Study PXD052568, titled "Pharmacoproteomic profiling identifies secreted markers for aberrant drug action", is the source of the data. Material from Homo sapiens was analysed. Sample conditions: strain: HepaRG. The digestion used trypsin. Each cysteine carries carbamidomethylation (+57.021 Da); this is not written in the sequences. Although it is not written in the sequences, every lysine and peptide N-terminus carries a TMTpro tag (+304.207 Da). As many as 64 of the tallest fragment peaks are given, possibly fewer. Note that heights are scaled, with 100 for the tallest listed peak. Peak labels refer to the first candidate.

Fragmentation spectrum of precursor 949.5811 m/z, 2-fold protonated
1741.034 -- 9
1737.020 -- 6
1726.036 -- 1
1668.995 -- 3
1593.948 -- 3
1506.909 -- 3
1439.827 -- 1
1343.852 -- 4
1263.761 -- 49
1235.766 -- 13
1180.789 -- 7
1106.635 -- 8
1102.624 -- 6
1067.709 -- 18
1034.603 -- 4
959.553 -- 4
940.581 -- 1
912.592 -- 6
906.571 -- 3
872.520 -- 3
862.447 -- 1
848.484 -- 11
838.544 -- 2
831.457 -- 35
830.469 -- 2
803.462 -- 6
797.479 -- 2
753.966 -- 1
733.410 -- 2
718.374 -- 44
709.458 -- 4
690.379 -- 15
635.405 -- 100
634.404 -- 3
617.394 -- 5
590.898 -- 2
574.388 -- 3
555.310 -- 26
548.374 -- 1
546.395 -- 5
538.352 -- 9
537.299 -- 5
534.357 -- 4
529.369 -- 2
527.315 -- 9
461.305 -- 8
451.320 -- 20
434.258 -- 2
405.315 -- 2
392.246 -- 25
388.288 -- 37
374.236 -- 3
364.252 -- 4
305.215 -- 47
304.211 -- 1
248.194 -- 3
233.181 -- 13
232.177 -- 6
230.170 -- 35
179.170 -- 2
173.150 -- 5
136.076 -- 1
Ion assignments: 451.320: y1 +K | 538.352: y2 +S | 635.405: y3 +P | 1067.709: y4 +K | 534.357: y4++ | 1180.789: y5 +L | 590.898: y5++ | 1343.852: y6 +Y | 1506.909: y7 +Y | 753.966: y7++ | 392.246: b1 +S | 555.310: b2 +Y | 718.374: b3 +Y | 831.457: b4 +L | 1263.761: b5 +K | 617.394: y3-H2O | 537.299: b2-H2O | 364.252: a1 | 527.315: a2 | 690.379: a3 | 803.462: a4 | 1235.766: a5 | 940.581: precursor-H2O++ | 546.395: internal-LK | 709.458: internal-YLK | 872.520: internal-YYLK | 136.076: imm. Y | 305.215: whole tag
Candidate peptides: {"SYYLKPSK": "99%"}
Formula: C71[13C]21H147N13[15N]6O22 | Monoisotopic mass: 1897.1495 Da | Mass error: -1.0 ppm | Matched intensity: 70% | Bond coverage: 7 of 7 | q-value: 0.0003 | From protein: Protein NipSnap homolog 3A (NIPSNAP3A, Q9UFN0) | Position in protein: 41-48 | Neutral mass: 1897.148 Da | Residues whose order the peaks leave open: none